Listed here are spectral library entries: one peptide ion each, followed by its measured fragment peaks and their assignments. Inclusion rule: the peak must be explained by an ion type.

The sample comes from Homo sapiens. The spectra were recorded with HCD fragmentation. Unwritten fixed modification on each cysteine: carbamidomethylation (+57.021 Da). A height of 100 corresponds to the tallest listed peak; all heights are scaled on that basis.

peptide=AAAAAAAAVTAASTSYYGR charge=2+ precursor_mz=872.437
143.081 8 b2
175.119 5 y1
214.118 30 b3
232.139 8 y2
257.160 11 a4
285.155 48 b4
328.197 17 a5
356.192 63 b5
395.203 9 y3
399.236 15 a6
427.229 74 b6
470.271 7 a7
480.255 7 b7-H2O
498.266 71 b7
551.293 2 b8-H2O
558.267 12 y4
569.303 39 b8
645.297 11 y5
668.369 14 b9
746.343 14 y6
751.406 9 b10-H2O
769.423 8 b10
822.449 6 b11-H2O
833.377 42 y7
887.386 2 y8-NH3
904.413 54 y8
911.494 5 b12
975.453 48 y9
1058.487 6 y10-H2O
1076.499 100 y10
1157.555 3 y11-H2O
1175.568 66 y11
1246.603 59 y12
1317.642 47 y13
1388.678 25 y14
1459.704 9 y15
Confidence: 99%

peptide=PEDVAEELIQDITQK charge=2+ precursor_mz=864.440
129.102 9 y1-H2O
147.113 11 y1
199.107 31 a2
227.102 34 b2
230.113 10 int TQ
243.134 6 int EL
244.092 7 int QD
257.161 9 y2-H2O
258.144 12 y2-NH3
330.129 10 int AEE
342.129 100 b3
357.176 14 int IQD
376.218 27 y3
413.201 25 a4
415.182 5 int EDVA
423.187 7 b4-H2O
441.193 20 b4
443.211 8 int AEEL
458.222 6 int QDIT
470.257 8 int LIQD
484.237 8 a5
489.302 17 y4
512.233 14 b5
604.329 24 y5
641.273 9 b6
732.388 18 y6
770.316 7 b7
845.466 11 y7
883.396 7 b8
958.546 9 y8
1087.587 11 y9
1216.631 10 y10
1287.670 18 y11
Confidence: 99%